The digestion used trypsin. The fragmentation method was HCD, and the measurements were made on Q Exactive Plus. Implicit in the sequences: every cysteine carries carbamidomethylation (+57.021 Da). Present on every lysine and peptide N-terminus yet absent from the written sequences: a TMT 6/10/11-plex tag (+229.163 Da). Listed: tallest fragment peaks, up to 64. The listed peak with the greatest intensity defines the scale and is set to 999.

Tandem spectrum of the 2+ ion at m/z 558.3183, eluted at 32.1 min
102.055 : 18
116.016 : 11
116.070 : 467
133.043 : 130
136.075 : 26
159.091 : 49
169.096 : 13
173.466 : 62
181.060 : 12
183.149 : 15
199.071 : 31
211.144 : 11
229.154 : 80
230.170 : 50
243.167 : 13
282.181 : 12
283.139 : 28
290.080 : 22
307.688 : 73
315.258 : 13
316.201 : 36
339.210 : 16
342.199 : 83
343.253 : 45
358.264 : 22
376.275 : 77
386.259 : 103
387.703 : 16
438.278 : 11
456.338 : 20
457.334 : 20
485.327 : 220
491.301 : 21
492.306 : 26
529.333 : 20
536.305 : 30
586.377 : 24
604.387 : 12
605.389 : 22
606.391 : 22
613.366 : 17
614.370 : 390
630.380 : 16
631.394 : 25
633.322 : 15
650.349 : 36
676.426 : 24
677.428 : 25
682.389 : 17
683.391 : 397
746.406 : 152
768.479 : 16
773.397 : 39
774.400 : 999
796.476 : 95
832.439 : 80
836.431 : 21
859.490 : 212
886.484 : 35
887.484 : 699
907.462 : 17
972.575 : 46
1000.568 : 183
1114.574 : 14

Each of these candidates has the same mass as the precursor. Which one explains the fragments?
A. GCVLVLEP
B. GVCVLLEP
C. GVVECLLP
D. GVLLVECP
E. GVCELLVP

Choose C, GVVECLLP. The matched b and y ions number 2 for A, 3 for B, 8 for C, 3 for D and 3 for E.

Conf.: 0.98
Assignments:
- E immonium, 102.055
- y1, 116.070
- C(cam) immonium, 133.043
- y2-H2O, 211.144
- y2, 229.154
- whole tag, 230.170
- internal EC, 290.080
- a2, 358.264
- b2, 386.259
- a3, 457.334
- b3, 485.327
- a4, 586.377
- b4, 614.370
- a5, 746.406
- b5, 774.400
- a6, 859.490
- b6, 887.484
- a7, 972.575
- b7, 1000.568